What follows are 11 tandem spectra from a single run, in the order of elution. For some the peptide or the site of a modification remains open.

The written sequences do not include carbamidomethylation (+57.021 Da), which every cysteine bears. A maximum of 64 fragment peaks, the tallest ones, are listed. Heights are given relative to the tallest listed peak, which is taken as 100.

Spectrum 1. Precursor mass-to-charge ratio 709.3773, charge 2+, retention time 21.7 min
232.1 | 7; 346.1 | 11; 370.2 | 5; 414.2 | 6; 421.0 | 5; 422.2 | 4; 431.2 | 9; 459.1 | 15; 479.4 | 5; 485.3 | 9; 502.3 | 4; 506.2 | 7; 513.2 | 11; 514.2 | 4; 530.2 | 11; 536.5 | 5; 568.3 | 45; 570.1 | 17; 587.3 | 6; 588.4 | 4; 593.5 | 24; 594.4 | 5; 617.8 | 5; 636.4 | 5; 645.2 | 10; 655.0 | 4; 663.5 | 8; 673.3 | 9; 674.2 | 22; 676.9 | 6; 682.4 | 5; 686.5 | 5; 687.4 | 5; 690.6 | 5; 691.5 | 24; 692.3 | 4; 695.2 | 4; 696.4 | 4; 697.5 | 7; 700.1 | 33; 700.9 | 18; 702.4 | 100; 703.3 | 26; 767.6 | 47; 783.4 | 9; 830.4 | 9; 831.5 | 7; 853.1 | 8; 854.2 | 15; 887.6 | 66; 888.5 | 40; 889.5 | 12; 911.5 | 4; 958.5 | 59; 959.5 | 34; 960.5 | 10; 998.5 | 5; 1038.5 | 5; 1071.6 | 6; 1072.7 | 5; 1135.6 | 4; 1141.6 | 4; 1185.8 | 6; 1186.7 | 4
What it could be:
#1 ACNLAGKPVMVTR selected as M+1 - 99%
Order not fixed by the main ion series: P8-V9, M10-V11, T12-R13
Peak assignments: 232.1 b2 | 346.1 b3 | 431.2 a4 | 459.1 b4 | 502.3 a5 | 506.2 y4 | 513.2 b5-NH3 | 514.2 b5-NH3 isotope | 530.2 b5 | 536.5 y10++ | 593.5 y11++ | 673.3 y12++ | 700.1 precursor-H2O++ | 702.4 y6 | 703.3 y6 isotope | 830.4 y7 | 887.6 y8 | 888.5 y8 isotope | 911.5 b9 | 958.5 y9 | 959.5 y9 isotope | 1071.6 y10 | 1072.7 y10 isotope | 1141.6 b11 | 1185.8 y11 | 1186.7 y11 isotope

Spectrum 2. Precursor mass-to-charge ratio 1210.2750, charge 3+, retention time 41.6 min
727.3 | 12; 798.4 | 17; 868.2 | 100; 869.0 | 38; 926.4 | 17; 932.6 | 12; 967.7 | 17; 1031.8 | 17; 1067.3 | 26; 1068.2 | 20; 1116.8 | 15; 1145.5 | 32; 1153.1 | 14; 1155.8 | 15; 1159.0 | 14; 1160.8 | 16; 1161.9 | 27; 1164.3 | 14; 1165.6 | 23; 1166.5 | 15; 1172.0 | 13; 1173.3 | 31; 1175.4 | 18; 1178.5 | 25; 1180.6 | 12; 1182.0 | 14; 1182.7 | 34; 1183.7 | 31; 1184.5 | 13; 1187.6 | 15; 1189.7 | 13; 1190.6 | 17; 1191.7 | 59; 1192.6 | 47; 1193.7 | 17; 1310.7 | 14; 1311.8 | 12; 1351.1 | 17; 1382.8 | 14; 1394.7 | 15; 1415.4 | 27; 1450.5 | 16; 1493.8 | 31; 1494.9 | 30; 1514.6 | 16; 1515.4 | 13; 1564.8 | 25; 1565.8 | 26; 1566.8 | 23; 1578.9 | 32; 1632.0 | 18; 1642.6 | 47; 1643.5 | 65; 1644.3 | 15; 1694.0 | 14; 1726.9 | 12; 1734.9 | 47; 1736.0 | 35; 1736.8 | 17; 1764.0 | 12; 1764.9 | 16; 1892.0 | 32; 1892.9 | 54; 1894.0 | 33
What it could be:
#1 DVHAPAAMANTTTLVAQAQ(deam)PQQAQQQQAQQQPAR selected as M+2 - 20%
#2 DVHAPAAMANTTTLVAQAQPQQAQQQQAQQQPAR selected as M+3 - 20%
#3 DVHAPAAMANTTTLVAQ(deam)AQPQQAQQQQAQQQPAR selected as M+2 - 10%
#4 DVHAPAAMAN(deam)TTTLVAQAQPQQAQQQQAQQQPAR selected as M+2 - 10%
A deamidated peptide is hard to tell from a heavier isotope of the unmodified one.
Peak assignments under the best match: 727.3 y6 | 798.4 y7 | 868.2 y15++ | 926.4 y8 | 932.6 y16++ | 1159.0 b23++ | 1180.6 b12 | 1182.7 y10 | 1183.7 y10 isotope | 1310.7 y11 | 1311.8 y11 isotope | 1351.1 b26++ | 1394.7 b14 | 1415.4 b27++ | 1493.8 b15 | 1494.9 b15 isotope | 1564.8 b16 | 1565.8 b16 isotope | 1578.9 b30++ | 1642.6 b31++ | 1726.9 b33++ | 1734.9 y15 | 1736.0 y15 isotope | 1764.0 b18 | 1764.9 b18 isotope | 1892.9 b19 | 1894.0 b19 isotope

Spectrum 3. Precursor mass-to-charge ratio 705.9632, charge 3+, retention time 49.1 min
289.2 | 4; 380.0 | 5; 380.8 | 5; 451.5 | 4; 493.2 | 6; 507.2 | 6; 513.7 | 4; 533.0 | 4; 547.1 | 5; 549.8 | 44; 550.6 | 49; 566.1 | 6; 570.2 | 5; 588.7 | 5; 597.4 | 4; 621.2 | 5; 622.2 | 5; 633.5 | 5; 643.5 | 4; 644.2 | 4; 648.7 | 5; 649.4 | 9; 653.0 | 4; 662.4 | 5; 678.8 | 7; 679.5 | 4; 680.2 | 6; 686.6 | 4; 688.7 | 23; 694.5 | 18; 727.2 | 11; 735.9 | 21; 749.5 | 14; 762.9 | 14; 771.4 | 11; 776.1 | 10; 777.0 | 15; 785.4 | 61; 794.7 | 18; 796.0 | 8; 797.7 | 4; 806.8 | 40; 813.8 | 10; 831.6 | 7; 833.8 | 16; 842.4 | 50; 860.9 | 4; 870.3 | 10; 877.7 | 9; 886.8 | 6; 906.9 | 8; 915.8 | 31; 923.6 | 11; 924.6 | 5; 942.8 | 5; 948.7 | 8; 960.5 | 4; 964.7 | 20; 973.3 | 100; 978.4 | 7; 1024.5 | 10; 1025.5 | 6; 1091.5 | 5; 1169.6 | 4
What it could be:
#1 ECHCMLFLTEDNDFAGR selected as M+1 - 90%
Order not fixed by the main ion series: E1-L6, F14-R17
Peak assignments: 662.4 y6-NH3 | 679.5 y6 | 776.1 b12++ | 794.7 y7 | 831.6 b6 | 833.8 b13++ | 923.6 y8 | 924.6 y8 isotope | 960.5 b7-H2O | 978.4 b7 | 1024.5 y9 | 1025.5 y9 isotope | 1091.5 b8

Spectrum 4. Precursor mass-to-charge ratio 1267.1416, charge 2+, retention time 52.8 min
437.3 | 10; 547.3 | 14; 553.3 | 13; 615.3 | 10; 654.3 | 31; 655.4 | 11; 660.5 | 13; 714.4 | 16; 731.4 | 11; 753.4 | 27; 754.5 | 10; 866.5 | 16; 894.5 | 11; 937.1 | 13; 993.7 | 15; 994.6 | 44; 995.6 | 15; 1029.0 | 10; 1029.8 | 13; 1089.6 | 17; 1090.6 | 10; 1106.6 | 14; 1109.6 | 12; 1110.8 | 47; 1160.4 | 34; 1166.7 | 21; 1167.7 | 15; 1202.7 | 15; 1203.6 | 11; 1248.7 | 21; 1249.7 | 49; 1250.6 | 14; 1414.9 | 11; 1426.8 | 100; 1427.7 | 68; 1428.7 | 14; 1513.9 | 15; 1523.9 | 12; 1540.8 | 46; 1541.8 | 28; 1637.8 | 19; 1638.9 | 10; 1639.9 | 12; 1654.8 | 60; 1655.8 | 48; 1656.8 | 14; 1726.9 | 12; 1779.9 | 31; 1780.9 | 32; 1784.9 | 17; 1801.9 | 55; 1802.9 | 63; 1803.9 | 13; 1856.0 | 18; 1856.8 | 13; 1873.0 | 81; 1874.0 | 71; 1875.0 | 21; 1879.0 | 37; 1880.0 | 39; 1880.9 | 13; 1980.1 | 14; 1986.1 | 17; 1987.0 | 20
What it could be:
#1 NVVYAIAFNNPYGDKIVTGSFDK selected as M+1 - 99%
Order not fixed by the main ion series: N1-V2, P11-Y12, G19-K23
Peak assignments: 547.3 b5 | 553.3 y5 | 654.3 y6 | 655.4 y6 isotope | 660.5 b6 | 714.4 b7-NH3 | 731.4 b7 | 753.4 y7 | 754.5 y7 isotope | 866.5 y8 | 937.1 y17++ | 993.7 y18++ | 994.6 y9 | 995.6 y9 isotope | 1029.0 y19++ | 1089.6 b10-NH3 | 1090.6 b10-NH3 isotope | 1106.6 b10 | 1109.6 y10 | 1110.8 y20++ | 1160.4 y21++ | 1166.7 y11 | 1167.7 y11 isotope | 1426.8 y13 | 1427.7 y13 isotope | 1540.8 y14 | 1541.8 y14 isotope | 1637.8 y15-NH3 | 1638.9 y15-NH3 isotope | 1654.8 y15 | 1655.8 y15 isotope | 1779.9 b16 | 1780.9 b16 isotope | 1784.9 y16-NH3 | 1801.9 y16 | 1802.9 y16 isotope | 1856.0 y17-NH3 | 1856.8 y17-NH3 isotope | 1873.0 y17 | 1874.0 y17 isotope | 1879.0 b17 | 1880.0 b17 isotope | 1980.1 b18 | 1986.1 y18 | 1987.0 y18 isotope

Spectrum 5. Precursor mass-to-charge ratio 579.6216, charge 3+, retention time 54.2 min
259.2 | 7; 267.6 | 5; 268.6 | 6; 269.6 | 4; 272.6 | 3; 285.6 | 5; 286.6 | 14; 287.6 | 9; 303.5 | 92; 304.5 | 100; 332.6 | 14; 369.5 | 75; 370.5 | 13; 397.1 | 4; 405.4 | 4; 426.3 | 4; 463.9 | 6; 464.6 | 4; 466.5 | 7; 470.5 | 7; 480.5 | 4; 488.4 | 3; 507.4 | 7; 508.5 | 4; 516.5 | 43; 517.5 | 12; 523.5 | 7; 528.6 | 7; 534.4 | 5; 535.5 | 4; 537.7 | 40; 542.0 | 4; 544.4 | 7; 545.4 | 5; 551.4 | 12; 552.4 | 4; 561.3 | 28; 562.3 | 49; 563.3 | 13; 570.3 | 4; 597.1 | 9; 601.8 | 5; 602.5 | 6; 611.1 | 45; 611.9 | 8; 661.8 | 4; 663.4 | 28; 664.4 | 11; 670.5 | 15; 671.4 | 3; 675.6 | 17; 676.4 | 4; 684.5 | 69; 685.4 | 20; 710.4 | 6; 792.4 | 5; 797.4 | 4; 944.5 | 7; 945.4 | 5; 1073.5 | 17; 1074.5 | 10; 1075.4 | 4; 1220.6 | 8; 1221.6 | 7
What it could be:
#1 KGETFFSFEFFPPR selected as M+1 - 99%
Order not fixed by the main ion series: K1-F6, P12-R14
Peak assignments: 369.5 y3 | 370.5 y3 isotope | 470.5 y7++ | 516.5 y4 | 517.5 y4 isotope | 537.7 b9++ | 611.1 b10++ | 663.4 y5 | 664.4 y5 isotope | 675.6 b11-H2O++ | 684.5 b11++ | 710.4 b6 | 792.4 y6 | 797.4 b7 | 944.5 b8 | 945.4 b8 isotope | 1073.5 b9 | 1074.5 b9 isotope | 1220.6 b10 | 1221.6 b10 isotope

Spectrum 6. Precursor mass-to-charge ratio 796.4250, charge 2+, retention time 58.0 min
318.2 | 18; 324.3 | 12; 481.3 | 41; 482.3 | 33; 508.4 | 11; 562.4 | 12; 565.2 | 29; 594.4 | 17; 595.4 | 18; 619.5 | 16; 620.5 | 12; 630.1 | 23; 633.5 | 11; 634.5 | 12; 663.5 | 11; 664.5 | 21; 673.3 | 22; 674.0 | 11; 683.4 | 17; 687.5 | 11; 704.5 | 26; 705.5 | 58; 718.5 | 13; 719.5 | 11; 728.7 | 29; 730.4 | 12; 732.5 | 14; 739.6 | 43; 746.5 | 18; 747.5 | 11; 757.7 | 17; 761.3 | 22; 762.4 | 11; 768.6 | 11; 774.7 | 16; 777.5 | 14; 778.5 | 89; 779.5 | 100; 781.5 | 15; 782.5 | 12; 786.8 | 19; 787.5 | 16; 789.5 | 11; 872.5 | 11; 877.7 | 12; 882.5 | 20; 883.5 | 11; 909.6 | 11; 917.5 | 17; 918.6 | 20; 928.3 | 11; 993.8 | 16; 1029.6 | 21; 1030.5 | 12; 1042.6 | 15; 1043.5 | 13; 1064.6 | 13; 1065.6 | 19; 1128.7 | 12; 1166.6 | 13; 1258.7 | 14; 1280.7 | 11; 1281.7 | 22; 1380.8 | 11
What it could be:
#1 LPVDTFQAVMELAR selected as M+2 - 90%
Order not fixed by the main ion series: L1-V3, D4-T5, M10-R14
Peak assignments: 508.4 b5-H2O | 619.5 y5 | 673.3 b6 | 718.5 y6 | 789.5 y7 | 872.5 b8 | 917.5 y8 | 1064.6 y9 | 1280.7 y11

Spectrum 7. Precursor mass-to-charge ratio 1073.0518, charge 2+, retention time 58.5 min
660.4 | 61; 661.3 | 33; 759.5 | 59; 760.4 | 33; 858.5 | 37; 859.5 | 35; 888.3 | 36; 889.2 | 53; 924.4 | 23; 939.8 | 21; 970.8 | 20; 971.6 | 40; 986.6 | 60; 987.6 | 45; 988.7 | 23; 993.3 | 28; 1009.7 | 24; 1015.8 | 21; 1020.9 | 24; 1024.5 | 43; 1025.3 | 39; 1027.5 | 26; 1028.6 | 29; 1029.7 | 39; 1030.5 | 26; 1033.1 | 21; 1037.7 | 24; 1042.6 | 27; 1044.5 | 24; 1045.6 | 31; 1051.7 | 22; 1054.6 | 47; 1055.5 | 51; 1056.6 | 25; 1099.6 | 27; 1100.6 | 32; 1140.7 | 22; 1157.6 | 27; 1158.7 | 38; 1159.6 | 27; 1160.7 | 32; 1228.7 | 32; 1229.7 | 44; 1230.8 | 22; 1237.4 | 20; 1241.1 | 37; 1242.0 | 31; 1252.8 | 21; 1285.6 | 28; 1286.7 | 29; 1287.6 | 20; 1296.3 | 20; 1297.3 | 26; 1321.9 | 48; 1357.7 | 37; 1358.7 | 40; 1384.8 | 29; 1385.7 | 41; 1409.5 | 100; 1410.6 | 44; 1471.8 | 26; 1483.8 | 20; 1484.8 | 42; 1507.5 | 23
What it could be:
#1 SSLQQELEELQVVEADVAR selected as M+2 - 90%
Order not fixed by the main ion series: S2-L7, E14-R19
Peak assignments: 660.4 y6 | 661.3 y6 isotope | 759.5 y7 | 760.4 y7 isotope | 858.5 y8 | 986.6 y9 | 987.6 y9 isotope | 1027.5 b9-NH3 | 1028.6 y18++ | 1044.5 b9 | 1099.6 y10 | 1140.7 b10-NH3 | 1157.6 b10 | 1228.7 y11 | 1285.6 b11 | 1286.7 b11 isotope | 1357.7 y12 | 1384.8 b12 | 1483.8 b13

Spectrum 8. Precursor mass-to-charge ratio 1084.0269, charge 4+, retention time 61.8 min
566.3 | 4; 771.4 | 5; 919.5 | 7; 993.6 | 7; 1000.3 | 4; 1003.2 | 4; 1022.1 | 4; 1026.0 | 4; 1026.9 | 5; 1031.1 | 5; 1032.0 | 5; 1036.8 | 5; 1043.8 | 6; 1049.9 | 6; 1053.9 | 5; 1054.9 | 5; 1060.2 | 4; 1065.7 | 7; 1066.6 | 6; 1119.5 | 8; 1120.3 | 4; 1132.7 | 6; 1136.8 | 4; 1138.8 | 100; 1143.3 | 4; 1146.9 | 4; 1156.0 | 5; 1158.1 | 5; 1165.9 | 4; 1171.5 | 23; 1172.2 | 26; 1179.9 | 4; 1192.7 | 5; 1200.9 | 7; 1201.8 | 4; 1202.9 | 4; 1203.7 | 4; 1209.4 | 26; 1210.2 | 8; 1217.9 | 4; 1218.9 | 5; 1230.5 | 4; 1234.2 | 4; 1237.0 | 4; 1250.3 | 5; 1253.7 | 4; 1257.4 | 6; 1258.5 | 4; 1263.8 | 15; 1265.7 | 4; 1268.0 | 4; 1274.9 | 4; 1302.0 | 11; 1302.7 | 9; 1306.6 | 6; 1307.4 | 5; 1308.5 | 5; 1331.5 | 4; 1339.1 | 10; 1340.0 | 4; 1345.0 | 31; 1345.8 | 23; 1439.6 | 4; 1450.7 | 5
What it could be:
#1 WLEDYLVGLDEVSSIIVSHDSGFLDHVCTHIIDYNNR selected as M+2 - 90%
Order not fixed by the main ion series: W1-L2, D4-Y5, G8-I15, I16-D33, Y34-R37
Peak assignments: 566.3 y4 | 919.5 b7 | 1171.5 y31+++ | 1209.4 y32+++ | 1302.0 y34+++ | 1306.6 y22++ | 1339.1 y35-NH3+++ or y35-H2O+++ | 1345.0 y35+++

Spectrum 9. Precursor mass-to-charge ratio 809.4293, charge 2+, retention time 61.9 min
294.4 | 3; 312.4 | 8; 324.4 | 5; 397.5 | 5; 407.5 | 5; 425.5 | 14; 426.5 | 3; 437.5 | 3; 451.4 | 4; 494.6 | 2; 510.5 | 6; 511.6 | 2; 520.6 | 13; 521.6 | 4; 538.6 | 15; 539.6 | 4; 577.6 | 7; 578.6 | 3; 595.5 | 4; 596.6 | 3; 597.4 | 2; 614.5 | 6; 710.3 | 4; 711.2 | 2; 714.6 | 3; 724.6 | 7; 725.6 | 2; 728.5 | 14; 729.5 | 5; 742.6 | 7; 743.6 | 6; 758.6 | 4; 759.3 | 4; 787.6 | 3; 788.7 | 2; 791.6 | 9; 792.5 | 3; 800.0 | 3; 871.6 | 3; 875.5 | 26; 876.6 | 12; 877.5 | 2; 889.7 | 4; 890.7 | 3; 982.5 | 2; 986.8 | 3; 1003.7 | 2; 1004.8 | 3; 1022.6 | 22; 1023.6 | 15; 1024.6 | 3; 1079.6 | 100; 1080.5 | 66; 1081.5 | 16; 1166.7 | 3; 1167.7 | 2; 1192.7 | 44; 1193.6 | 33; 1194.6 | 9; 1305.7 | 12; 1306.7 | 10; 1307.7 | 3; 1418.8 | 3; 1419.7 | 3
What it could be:
#1 TPLLLGFFNYFER selected as M+1 - 99%
Order not fixed by the main ion series: P2-L3, F11-R13
Peak assignments: 294.4 b3-H2O | 312.4 b3 | 397.5 a4 | 407.5 b4-H2O | 425.5 b4 | 426.5 b4 isotope | 451.4 y3 | 510.5 a5 | 520.6 b5-H2O | 521.6 b5-H2O isotope | 538.6 b5 | 539.6 b5 isotope | 577.6 b6-H2O | 578.6 b6-H2O isotope | 595.5 b6 | 614.5 y4 | 714.6 a7 | 724.6 b7-H2O | 725.6 b7-H2O isotope | 728.5 y5 | 729.5 y5 isotope | 742.6 b7 | 758.6 y12++ | 871.6 b8-H2O | 875.5 y6 | 876.6 y6 isotope | 889.7 b8 | 986.8 b9-NH3 | 1003.7 b9 | 1022.6 y7 | 1023.6 y7 isotope | 1079.6 y8 | 1080.5 y8 isotope | 1166.7 b10 | 1167.7 b10 isotope | 1192.7 y9 | 1193.6 y9 isotope | 1305.7 y10 | 1306.7 y10 isotope

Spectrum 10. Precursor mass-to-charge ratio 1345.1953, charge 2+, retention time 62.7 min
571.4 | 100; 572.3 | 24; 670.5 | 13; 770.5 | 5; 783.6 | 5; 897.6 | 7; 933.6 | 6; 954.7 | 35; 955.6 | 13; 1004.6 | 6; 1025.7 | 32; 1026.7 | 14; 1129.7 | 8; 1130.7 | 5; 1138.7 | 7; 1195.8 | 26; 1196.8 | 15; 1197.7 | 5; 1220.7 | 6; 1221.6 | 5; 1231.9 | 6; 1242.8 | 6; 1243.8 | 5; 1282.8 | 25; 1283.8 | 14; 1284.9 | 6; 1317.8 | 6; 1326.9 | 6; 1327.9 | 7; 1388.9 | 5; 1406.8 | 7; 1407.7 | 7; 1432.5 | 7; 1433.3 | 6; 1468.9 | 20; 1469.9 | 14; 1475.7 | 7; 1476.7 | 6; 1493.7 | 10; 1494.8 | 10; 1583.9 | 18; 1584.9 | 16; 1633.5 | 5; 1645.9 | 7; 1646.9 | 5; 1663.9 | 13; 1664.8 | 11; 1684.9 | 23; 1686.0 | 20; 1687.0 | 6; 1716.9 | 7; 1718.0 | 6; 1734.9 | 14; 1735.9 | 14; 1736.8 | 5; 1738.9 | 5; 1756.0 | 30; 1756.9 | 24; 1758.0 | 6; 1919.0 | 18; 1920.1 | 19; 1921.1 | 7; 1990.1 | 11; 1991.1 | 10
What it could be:
#1 ALSGDLAAAYATDWSGLAGNLVPLWR selected as M+1 - 99%
Order not fixed by the main ion series: A1-A8, P23-R26
Peak assignments: 571.4 y4 | 572.3 y4 isotope | 670.5 y5 | 770.5 b9 | 783.6 y6 | 897.6 y7 | 933.6 b10 | 954.7 y8 | 955.6 y8 isotope | 1004.6 b11 | 1025.7 y9 | 1026.7 y9 isotope | 1138.7 y10 | 1195.8 y11 | 1196.8 y11 isotope | 1220.7 b13 | 1221.6 b13 isotope | 1282.8 y12 | 1283.8 y12 isotope | 1406.8 b14 | 1407.7 b14 isotope | 1468.9 y13 | 1469.9 y13 isotope | 1475.7 b15-H2O | 1476.7 b15-H2O isotope | 1493.7 b15 | 1494.8 b15 isotope | 1583.9 y14 | 1584.9 y14 isotope | 1645.9 b17-H2O | 1646.9 b17-H2O isotope | 1663.9 b17 | 1664.8 b17 isotope | 1684.9 y15 | 1686.0 y15 isotope | 1716.9 b18-H2O | 1718.0 b18-H2O isotope | 1734.9 b18 | 1735.9 b18 isotope | 1738.9 y16-NH3 | 1756.0 y16 | 1756.9 y16 isotope | 1919.0 y17 | 1920.1 y17 isotope | 1990.1 y18 | 1991.1 y18 isotope

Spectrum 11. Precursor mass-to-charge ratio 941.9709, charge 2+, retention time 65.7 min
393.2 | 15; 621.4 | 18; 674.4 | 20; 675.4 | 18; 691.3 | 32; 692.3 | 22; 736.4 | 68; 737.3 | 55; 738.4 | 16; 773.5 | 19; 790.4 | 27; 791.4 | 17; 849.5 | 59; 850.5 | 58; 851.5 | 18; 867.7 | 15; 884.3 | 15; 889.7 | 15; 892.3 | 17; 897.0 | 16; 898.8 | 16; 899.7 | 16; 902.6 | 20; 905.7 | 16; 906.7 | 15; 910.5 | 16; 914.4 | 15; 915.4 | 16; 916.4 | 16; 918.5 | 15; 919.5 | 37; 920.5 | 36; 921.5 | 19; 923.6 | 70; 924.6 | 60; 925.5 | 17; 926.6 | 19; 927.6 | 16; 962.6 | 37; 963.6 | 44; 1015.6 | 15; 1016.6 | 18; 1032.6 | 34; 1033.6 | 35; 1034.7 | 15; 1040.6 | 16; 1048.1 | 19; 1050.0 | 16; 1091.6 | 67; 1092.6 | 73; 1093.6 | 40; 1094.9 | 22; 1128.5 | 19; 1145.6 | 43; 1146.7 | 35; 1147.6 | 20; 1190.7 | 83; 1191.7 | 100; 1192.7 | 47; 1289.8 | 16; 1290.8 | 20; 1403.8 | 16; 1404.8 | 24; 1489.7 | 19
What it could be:
#1 DSFQN(deam)VVELLDDLFAR selected as M+1 - 60%
#2 DSFQ(deam)NVVELLDDLFAR selected as M+1 - 30%
Peak assignments under the best match: 393.2 y3 | 621.4 y5 | 674.4 b6-H2O | 692.3 b6 | 736.4 y6 | 773.5 b7-H2O | 791.4 b7 | 849.5 y7 | 962.6 y8 | 1015.6 b9-H2O | 1016.6 b9-NH3 | 1033.6 b9 | 1034.7 b9 isotope | 1091.6 y9 | 1128.5 b10-H2O | 1190.7 y10 | 1289.8 y11 | 1404.8 y12 | 1489.7 b13

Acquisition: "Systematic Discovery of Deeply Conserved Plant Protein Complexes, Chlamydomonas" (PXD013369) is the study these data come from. Sample organism: Chlamydomonas reinhardtii. Native lysis (liquid N2 grinding, freeze-thaw, NP40 buffer, sonication) or CelLytic PN nuclear extraction; SEC (BioSep-SEC-s4000) or mixed-bed ion exchange (PolyWAX-PolyWAX-PolyCAT); trypsin digestion (SP3 or in solution); C18 desalting; 75 min topspeed CID LC-MS/MS on Orbitrap Fusion or Fusion Lumos. Sample conditions: run type: fraction series; material: whole cells; fraction: 50. The sample was digested using trypsin. The method of fragmentation was CID. Fragment m/z values are accurate only to about 0.5.